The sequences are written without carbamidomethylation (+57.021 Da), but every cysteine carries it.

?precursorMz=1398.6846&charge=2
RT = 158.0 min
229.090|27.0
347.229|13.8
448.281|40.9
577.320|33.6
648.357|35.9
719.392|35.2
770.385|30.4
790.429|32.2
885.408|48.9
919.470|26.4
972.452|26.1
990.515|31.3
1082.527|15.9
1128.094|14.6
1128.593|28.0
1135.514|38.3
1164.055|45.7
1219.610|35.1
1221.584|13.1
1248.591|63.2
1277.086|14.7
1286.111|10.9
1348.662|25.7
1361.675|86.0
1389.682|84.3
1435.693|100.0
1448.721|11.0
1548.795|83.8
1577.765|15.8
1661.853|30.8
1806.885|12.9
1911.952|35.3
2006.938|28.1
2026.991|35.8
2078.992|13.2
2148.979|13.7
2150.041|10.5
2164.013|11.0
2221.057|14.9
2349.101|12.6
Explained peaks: y3 +LSK = 347.229 | y4 +T = 448.281 | y5 +E = 577.320 | y6 +A = 648.357 | y7 +A = 719.392 | y8 +A = 790.429 | y9 +E = 919.470 | y10 +A = 990.515 | y12 +TQ = 1219.610 | y13 +E = 1348.662 | y14 +S = 1435.693 | y15 +L = 1548.795 | y16 +L = 1661.853 | y18 +SY = 1911.952 | y19 +D = 2026.991 | y20 +H = 2164.013 | y20(2+) = 1082.527 | y21(2+) +Y = 1164.055 | y22(2+) +D = 1221.584 | b6 = 770.385 | b7 +D = 885.408 | b8 +S = 972.452 | b9 +Y = 1135.514 | b10 +L = 1248.591 | b11 +L = 1361.675 | b12 +S = 1448.721 | b13 +E = 1577.765 | b15 +TQ = 1806.885 | b17 +AE = 2006.938 | b19 +AA = 2148.979 | b21 +AE = 2349.101 | y23-NH3(2+) = 1277.086 | precursor-H2O(2+) = 1389.682
Best candidate: LLQDYHDSYLLSETQAEAAAETLSK, almost certain, 99%
PTMs: none; Elemental formula: C122H190N30O45; Theoretical neutral mass: 2795.3501 Da; Error: +1.6 ppm; Explained intensity: 91%; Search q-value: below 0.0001; Source protein: Glutaminase liver isoform, mitochondrial (Gls2, Q571F8); Position in protein: 571-595; Species: Mus musculus

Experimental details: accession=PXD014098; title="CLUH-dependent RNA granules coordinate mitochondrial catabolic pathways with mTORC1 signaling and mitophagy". Sample from Mus musculus. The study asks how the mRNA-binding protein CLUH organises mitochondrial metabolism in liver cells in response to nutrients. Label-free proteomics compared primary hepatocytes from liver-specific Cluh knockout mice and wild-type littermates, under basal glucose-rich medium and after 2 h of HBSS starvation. Sample conditions: material: primary hepatocytes; genotype: liver-specific Cluh knockout. Protease used: trypsin. Fragment spectra were generated by HCD and measured on Q Exactive.